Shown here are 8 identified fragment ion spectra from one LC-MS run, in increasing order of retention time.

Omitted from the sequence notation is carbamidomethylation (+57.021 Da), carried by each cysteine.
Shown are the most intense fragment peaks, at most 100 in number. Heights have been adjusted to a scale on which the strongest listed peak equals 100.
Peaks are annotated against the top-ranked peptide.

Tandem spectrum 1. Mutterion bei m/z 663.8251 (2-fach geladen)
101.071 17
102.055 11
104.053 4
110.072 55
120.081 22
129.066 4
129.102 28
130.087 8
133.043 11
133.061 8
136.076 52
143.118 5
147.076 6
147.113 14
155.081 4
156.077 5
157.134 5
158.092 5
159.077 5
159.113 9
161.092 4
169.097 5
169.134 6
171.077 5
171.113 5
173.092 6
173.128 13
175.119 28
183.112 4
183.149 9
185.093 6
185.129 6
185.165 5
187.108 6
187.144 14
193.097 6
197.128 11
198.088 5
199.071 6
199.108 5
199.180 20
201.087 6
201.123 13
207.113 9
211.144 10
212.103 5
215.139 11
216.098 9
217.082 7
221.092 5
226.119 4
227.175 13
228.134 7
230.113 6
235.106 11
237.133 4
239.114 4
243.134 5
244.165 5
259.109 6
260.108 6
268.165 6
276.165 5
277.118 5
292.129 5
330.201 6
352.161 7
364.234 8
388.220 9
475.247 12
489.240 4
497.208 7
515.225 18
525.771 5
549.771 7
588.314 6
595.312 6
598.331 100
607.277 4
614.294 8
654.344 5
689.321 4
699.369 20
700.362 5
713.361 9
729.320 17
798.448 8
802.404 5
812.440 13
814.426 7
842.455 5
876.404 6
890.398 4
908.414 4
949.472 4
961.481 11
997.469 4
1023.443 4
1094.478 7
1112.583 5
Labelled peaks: 175.12 is y1 +R, 276.17 is y2 +T, 598.33 is y6, 713.36 is y7 +D, 475.25 is y9 2+ +HV, 525.77 is y10 2+ +T, 277.12 is b2 +[Acetyl]-SF, 515.23 is b4 +TH, 614.29 is b5 +V, 729.32 is b6 +D, 158.09 is y1-NH3, 259.11 is b2-H2O, 102.06 is a1, 212.10 is AGT-H2O internal, 226.12 is PAG internal, 230.11 is AGT internal, 352.16 is HVD internal, 110.07 is immonium H, 120.08 is immonium F
Candidates:
- [Acetyl]-SFTHVDPPAGTR, 99%

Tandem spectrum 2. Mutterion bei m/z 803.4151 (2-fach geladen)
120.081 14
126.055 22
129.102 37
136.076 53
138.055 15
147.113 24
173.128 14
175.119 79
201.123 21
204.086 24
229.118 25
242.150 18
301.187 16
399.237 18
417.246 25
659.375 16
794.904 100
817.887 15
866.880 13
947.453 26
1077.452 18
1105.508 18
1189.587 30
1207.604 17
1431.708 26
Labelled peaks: 175.12 is y1 +R, 417.25 is y3 +LE, 659.38 is y5 +LE, 1207.60 is y9, 399.24 is b3 +RIE, 947.45 is b7, 1189.59 is b9 +LE, 1431.71 is b11 +LE, 794.90 is prec-NH3 2+, 136.08 is immonium Y
Candidates:
- RIEQQYELELER, 90%

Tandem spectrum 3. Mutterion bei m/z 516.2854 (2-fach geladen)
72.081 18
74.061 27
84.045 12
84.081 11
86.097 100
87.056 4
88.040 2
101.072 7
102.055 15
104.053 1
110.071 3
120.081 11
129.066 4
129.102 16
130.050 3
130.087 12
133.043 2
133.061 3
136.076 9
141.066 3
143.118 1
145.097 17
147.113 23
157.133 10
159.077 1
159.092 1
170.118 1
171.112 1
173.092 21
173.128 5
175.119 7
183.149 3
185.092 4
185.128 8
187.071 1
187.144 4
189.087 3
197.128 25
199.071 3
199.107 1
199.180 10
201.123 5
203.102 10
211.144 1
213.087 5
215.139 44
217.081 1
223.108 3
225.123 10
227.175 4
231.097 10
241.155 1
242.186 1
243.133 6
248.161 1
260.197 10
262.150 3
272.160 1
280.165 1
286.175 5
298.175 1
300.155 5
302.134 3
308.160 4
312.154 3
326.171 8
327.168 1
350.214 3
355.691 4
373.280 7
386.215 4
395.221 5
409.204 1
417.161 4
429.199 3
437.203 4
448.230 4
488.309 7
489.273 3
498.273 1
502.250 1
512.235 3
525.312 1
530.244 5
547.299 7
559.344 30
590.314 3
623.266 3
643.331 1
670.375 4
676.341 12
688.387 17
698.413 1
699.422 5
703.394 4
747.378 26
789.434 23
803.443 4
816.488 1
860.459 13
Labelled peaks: 147.11 is y1 +K, 260.20 is y2 +I, 373.28 is y3 +L, 488.31 is y4 +D, 559.34 is y5 +A, 688.39 is y6 +E, 789.43 is y7 +T, 395.22 is y7 2+, 243.13 is b2 +EL, 129.10 is y1-H2O, 130.09 is y1-NH3, 242.19 is y2-H2O, 670.38 is y6-H2O, 386.22 is y7-H2O 2+, 225.12 is b2-H2O, 326.17 is b3-H2O, 102.06 is a1, 215.14 is a2, 159.08 is AD-CO internal, 187.07 is AD internal, 199.18 is LI-CO internal, 203.10 is TE-CO internal, 213.09 is TE-H2O internal, 227.18 is LI internal, 231.10 is TE internal, 300.16 is ADL internal, 302.13 is TEA internal, 417.16 is TEAD internal, 429.20 is EADL internal, 74.06 is immonium T, 84.05 is immonium E-H2O, 84.08 is immonium K-NH3, 86.10 is immonium L/I, 88.04 is immonium D
Candidates:
- ELTEADLIK, 99%

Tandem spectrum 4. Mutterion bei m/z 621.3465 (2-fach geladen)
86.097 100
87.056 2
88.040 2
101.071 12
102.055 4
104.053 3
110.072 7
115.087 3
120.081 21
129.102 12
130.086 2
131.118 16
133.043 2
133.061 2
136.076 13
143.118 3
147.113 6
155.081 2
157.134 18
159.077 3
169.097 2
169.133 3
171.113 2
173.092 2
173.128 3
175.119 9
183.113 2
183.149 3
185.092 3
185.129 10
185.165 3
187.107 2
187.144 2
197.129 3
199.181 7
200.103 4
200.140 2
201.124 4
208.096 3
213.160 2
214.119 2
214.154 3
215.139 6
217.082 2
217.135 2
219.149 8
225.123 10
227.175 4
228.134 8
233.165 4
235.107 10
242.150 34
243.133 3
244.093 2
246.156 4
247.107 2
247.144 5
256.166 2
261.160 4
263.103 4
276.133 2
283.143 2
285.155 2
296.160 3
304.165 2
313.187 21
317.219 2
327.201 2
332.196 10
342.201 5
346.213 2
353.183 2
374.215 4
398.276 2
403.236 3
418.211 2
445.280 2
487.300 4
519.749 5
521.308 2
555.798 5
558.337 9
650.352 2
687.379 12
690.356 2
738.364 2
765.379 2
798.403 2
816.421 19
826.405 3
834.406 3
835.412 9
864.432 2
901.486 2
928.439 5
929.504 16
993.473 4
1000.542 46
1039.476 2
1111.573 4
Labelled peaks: 175.12 is y1 +R, 246.16 is y2 +A, 374.22 is y3 +Q, 487.30 is y4 +L, 558.34 is y5 +A, 687.38 is y6 +E, 816.42 is y7 +E, 929.50 is y8 +L, 1000.54 is y9 +A, 242.15 is b2 +IQ, 313.19 is b3 +A, 798.40 is y7-H2O, 1111.57 is y10-NH3, 555.80 is y10-H2O 2+, 225.12 is b2-NH3, 296.16 is b3-NH3, 738.36 is b7-NH3, 214.15 is a2, 157.13 is AL-CO internal, 185.13 is AL internal, 200.10 is QA internal, 215.14 is LE-CO internal, 243.13 is LE internal, 86.10 is immonium L/I, 101.07 is immonium Q, 102.06 is immonium E
Candidates:
- IQALEEALQAR, 99%

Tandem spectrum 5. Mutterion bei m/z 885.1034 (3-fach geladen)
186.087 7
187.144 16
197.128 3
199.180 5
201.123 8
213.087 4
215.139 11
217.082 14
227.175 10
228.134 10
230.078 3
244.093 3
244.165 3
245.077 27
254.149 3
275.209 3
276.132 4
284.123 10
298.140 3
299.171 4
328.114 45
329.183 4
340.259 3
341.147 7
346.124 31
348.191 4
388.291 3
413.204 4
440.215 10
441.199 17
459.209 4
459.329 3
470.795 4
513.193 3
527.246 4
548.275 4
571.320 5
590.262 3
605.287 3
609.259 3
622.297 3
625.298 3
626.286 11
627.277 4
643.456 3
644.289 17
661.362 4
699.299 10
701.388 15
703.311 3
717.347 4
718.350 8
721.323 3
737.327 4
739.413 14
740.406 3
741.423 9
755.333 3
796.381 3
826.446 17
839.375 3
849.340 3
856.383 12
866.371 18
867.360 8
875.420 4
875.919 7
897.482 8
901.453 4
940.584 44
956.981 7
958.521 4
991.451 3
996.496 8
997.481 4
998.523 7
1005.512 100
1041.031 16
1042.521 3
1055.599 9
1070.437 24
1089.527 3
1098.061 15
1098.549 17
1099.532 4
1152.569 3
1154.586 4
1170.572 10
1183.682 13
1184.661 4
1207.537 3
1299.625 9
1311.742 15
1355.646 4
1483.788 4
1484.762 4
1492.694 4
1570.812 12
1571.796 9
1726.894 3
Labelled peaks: 275.21 is y2 +KK, 388.29 is y3 +L, 459.33 is y4 +A, 643.46 is y6 +LA, 940.58 is y9 +PAE, 470.80 is y9 2+, 1055.60 is y10 +D, 1183.68 is y12 +GA, 1311.74 is y14 +GA, 1483.79 is y16 +GD, 1570.81 is y17 +S, 1726.89 is y19 +GV, 956.98 is y21 2+ +GE, 1005.51 is y22 2+ +P, 1041.03 is y23 2+ +A, 1098.06 is y24 2+ +N, 1154.59 is y25 2+ +I, 245.08 is b2 +DE, 346.12 is b3 +T, 459.21 is b4 +I, 644.29 is b6 +NA, 826.45 is y18-H2O 2+, 996.50 is y22-H2O 2+, 1089.53 is y24-NH3 2+, 328.11 is b3-H2O, 441.20 is b4-H2O, 626.29 is b6-H2O, 217.08 is a2, 186.09 is NA internal, 187.14 is TI-CO internal, 197.13 is TI-H2O internal, 213.09 is DP internal, 215.14 is TI internal, 228.13 is IN internal, 230.08 is GDG internal, 244.09 is GEG internal, 284.12 is PGE internal, 298.14 is PAE internal, 299.17 is INA internal, 329.18 is TIN internal, 341.15 is PGEG internal, 440.22 is PGEGV internal, 527.25 is PGEGVS internal
Candidates:
- DETINAPGEGVSGDGAGADPAELAALKK, 99%
Probable co-eluting peptide: ILLEEGDTASPAPDALR/2 at m/z 884.46, with 227.18 is b2, 340.26 is b3, 571.32 is y5, 739.41 is y7, 897.48 is y9, 998.52 is y10, 1170.57 is y12, 1299.63 is y13

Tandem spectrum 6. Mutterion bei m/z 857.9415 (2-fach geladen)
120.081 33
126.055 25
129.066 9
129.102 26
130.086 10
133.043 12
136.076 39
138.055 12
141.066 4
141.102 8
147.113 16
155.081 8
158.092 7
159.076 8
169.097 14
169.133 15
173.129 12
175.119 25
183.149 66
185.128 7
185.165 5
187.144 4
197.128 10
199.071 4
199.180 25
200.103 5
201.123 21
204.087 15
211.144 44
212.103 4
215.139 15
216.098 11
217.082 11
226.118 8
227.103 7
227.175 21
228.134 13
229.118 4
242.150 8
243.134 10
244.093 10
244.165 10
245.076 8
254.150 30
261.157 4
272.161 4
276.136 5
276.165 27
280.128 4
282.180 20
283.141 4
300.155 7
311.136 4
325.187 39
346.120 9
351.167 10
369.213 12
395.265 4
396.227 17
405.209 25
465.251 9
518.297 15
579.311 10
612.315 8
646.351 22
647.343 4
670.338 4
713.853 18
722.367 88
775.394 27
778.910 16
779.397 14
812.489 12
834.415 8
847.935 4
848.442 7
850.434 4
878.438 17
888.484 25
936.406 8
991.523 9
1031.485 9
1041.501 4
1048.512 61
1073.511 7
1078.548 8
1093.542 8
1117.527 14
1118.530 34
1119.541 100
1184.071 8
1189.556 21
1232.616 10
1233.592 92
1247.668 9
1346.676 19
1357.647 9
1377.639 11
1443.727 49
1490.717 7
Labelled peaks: 175.12 is y1 +R, 276.17 is y2 +T, 405.21 is y3 +E, 518.30 is y4 +I, 646.35 is y5 +Q, 775.39 is y6 +E, 888.48 is y7 +L, 1048.51 is y8 +C, 1119.54 is y9 +A, 1233.59 is y10 +N, 1346.68 is y11 +I, 1443.73 is y12 +P, 722.37 is y12 2+, 778.91 is y13 2+ +L, 159.08 is b2 +GT, 272.16 is b3 +L, 369.21 is b4 +P, 158.09 is y1-NH3, 1031.49 is y8-NH3, 713.85 is y12-NH3 2+, 141.07 is b2-H2O, 254.15 is b3-H2O, 579.31 is b6-NH3, 244.17 is a3, 183.15 is LP-CO internal, 187.14 is TL-CO internal, 197.13 is TL-H2O internal, 211.14 is LP internal, 215.14 is TL internal, 228.13 is IN internal, 242.15 is QI internal, 243.13 is LE internal, 325.19 is PIN internal, 346.12 is NAC internal, 396.23 is PINA internal, 133.04 is immonium C(cam)
Candidates:
- GTLPINACLEQIETR, 99%

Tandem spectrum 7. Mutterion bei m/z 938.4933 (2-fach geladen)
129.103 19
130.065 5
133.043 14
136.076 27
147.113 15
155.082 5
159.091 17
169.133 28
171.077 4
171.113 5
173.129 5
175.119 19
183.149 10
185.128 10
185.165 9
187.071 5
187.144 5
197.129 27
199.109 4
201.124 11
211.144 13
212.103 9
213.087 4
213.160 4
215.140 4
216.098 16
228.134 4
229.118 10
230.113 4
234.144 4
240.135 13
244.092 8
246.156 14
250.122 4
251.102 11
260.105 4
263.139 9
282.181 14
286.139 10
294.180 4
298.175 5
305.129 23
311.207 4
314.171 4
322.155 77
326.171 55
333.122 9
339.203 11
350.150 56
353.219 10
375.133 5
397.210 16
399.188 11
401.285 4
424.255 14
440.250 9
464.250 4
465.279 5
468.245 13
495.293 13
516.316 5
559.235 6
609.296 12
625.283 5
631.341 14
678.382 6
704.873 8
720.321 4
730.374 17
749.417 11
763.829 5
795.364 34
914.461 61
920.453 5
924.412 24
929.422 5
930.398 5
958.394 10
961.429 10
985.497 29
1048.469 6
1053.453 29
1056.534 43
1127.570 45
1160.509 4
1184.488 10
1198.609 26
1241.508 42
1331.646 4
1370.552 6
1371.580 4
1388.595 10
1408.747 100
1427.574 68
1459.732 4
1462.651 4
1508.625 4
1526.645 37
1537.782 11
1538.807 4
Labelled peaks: 175.12 is y1 +R, 401.29 is y3 +LL, 516.32 is y4 +D, 631.34 is y5 +D, 914.46 is y8 +PAD, 985.50 is y9 +A, 1056.53 is y10 +A, 1127.57 is y11 +A, 1198.61 is y12 +A, 1408.75 is y14 +PL, 704.87 is y14 2+, 1537.78 is y15 +E, 240.14 is b3 +AAP, 339.20 is b4 +V, 468.25 is b5 +E, 678.38 is b7 +PL, 749.42 is b8 +A, 311.21 is a4, 440.25 is a5, 282.18 is PLA internal, 326.17 is PVE internal, 353.22 is PLAA internal, 397.21 is APVE internal, 424.26 is PLAAA internal, 495.29 is PLAAAA internal
Candidates:
- AAPVEPLAAAAPADDDLLR, 99%

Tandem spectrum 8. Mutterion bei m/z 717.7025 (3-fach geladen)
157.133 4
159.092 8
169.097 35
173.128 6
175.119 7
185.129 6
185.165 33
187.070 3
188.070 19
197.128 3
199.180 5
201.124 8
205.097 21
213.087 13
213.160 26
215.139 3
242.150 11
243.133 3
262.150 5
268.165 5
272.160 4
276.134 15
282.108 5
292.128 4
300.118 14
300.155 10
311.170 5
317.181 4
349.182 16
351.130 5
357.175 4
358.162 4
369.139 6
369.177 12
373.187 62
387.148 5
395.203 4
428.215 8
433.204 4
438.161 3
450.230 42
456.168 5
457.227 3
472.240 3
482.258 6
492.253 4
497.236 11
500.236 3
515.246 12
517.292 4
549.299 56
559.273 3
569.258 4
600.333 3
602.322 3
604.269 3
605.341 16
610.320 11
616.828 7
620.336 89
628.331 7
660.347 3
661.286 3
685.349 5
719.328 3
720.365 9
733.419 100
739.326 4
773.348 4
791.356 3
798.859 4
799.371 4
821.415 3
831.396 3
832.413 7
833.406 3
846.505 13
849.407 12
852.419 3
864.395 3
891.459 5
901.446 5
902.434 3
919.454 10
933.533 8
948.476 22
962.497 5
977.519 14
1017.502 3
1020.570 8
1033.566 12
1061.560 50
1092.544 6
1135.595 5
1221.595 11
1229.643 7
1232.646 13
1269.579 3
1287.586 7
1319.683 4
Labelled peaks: 175.12 is y1 +R, 262.15 is y2 +S, 349.18 is y3 +S, 450.23 is y4 +T, 549.30 is y5 +V, 620.34 is y6 +A, 733.42 is y7 +I, 846.51 is y8 +I, 933.53 is y9 +S, 1020.57 is y10 +S, 1135.60 is y11 +D, 1232.65 is y12 +P, 616.83 is y12 2+, 1319.68 is y13 +S, 660.35 is y13 2+, 187.07 is b2 +AD, 300.16 is b3 +I, 428.22 is b4 +Q, 515.25 is b5 +S, 628.33 is b6 +I, 685.35 is b7 +G, 832.41 is b8 +F, 919.45 is b9 +S, 433.20 is y4-NH3, 602.32 is y6-H2O, 497.24 is b5-H2O, 610.32 is b6-H2O, 901.45 is b9-H2O, 1287.59 is b13-H2O, 272.16 is a3, 600.33 is a6, 891.46 is a9, 157.13 is IA-CO internal, 173.13 is SI-CO internal, 185.13 is IA internal, 201.12 is SI internal, 205.10 is GF internal, 213.09 is PD internal, 242.15 is IQ internal, 282.11 is SPD-H2O internal, 292.13 is GFS internal, 300.12 is SPD internal, 357.18 is DIQ internal, 387.15 is SPDS internal, 500.24 is PDSSI internal
Candidates:
- ADIQSIGFSPDSSIIAVTSSR, 99%

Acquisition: The biological source of the sample is Giardia lamblia ATCC 50803. Recorded for this sample: material: trophozoite cells; medium: TYI-S-33; strain: WB-C6; genotype: parental, metronidazole sensitive. Proteolytic enzyme: trypsin. Fragmentation: HCD; instrument: Q Exactive Plus.